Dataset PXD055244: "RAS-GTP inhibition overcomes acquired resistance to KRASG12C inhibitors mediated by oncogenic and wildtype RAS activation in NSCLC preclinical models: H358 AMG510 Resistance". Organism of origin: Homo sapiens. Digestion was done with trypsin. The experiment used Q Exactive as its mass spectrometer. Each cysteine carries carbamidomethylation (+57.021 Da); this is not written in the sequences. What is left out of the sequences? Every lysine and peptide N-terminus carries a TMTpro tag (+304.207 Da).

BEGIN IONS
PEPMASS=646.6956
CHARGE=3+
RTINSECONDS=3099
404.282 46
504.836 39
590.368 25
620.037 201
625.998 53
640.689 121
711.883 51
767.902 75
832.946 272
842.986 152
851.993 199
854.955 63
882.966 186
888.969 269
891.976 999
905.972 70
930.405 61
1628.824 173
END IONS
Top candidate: VATKGNY[Phospho]IEVR
Conf.: firm, 99%
Matched intensity: 23%
Protein: Protein phosphatase 1 regulatory subunit 29 (ELFN2, Q5R3F8)
Location: 496-506
Organism: Homo sapiens
Fragment assignments: y7 930.405, y10++ +ATK 767.902, b1 +V 404.282, b4++ +ATK 504.836, b6++ +GN 590.368, b7++ +Y[Phospho] 711.883, b9++ +IE 832.946, p-H2O+++ 640.689